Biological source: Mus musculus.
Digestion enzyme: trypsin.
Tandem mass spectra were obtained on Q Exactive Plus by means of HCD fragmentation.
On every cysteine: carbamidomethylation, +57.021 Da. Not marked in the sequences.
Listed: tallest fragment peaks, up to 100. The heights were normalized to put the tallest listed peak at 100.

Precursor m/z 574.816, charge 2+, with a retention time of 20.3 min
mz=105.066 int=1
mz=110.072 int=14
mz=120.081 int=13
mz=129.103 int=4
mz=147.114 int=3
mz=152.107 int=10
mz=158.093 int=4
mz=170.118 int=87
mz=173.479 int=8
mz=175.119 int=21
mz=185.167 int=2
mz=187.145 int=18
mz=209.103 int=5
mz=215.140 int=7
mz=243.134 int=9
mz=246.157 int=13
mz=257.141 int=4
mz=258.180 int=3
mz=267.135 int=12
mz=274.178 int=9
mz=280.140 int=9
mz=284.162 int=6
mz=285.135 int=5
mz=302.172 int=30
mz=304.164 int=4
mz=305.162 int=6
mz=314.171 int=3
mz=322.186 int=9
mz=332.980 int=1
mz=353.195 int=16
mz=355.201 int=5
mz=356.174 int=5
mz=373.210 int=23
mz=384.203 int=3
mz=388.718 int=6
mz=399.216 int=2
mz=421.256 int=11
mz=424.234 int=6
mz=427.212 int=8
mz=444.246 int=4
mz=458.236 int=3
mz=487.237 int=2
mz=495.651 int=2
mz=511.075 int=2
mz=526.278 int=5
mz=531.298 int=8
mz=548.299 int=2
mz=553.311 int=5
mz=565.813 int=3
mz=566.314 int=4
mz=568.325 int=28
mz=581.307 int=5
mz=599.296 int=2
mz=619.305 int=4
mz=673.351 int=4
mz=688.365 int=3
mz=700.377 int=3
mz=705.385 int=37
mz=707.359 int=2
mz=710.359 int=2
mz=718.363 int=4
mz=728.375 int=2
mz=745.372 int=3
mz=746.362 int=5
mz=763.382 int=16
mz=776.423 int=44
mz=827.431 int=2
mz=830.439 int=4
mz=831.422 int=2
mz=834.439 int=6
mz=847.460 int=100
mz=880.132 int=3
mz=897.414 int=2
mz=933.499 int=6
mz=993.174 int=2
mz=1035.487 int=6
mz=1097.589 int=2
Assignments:
175.12 → y1 +R
322.19 → y2 +F
421.26 → y3 +V
568.33 → y4 +F
705.39 → y5 +H
353.20 → y5++
776.42 → y6 +A
388.72 → y6++
847.46 → y7 +A
424.23 → y7++
531.30 → y8++ +K(hib)
302.17 → b2 +SK(hib)
373.21 → b3 +A
444.25 → b4 +A
581.31 → b5 +H
728.38 → b6 +F
158.09 → y1-NH3
305.16 → y2-NH3
688.37 → y5-NH3
830.44 → y7-NH3
284.16 → b2-H2O
355.20 → b3-H2O
710.36 → b6-H2O
356.17 → b6-NH3++
274.18 → a2
553.31 → a5
700.38 → a6
565.81 → precursor-H2O++
209.10 → int AH
257.14 → int HF-CO
280.14 → int AAH
285.14 → int HF
384.20 → int HFV
427.21 → int AAHF
110.07 → immonium H
120.08 → immonium F
566.31 → precursor-H2O++ iso1
Candidates, best first:
#1 SK(hib)AAHFVFR (very likely)
Mods: hydroxyisobutyrylation on K2
Share of listed intensity explained: 63%
From protein: Neural cell adhesion molecule 1 (Ncam1, P13595)
Organism: Mus musculus
Order not shown by the fragments: none